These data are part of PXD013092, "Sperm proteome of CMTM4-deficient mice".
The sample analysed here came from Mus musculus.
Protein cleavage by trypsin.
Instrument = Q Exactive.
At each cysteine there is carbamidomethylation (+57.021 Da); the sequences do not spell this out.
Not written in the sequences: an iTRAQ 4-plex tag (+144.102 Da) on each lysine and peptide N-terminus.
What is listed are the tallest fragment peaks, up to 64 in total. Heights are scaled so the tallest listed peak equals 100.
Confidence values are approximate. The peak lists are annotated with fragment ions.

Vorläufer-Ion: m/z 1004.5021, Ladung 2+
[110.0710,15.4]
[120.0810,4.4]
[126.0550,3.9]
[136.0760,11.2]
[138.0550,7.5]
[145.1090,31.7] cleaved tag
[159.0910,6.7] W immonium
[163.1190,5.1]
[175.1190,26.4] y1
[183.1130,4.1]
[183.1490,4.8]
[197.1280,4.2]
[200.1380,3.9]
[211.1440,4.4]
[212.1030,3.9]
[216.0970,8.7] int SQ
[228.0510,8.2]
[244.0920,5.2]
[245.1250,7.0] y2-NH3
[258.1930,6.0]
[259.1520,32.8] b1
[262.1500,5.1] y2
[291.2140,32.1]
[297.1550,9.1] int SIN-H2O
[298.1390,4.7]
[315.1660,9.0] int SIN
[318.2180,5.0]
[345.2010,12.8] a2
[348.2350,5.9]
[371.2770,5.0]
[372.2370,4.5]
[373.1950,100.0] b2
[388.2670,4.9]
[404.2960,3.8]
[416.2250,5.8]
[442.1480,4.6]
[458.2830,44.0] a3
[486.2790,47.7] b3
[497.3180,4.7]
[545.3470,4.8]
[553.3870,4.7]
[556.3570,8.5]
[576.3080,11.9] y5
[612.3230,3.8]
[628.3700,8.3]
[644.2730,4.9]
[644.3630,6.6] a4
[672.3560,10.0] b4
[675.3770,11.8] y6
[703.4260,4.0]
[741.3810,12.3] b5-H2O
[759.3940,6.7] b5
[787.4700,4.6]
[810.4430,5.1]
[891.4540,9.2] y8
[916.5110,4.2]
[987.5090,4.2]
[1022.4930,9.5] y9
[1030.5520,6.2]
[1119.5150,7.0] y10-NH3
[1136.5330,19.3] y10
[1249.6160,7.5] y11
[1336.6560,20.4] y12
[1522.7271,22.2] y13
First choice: NNIWSINMSEVSQVSR
P(correct): 99%
Modifications: only the fixed ones; Calculated mass: 2006.9966 Da; Precursor error: -3.4 ppm; Matched intensity: 68%; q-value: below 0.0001; Taxon: Mus musculus; Stretches of unproven order: S9-E10, S12-V14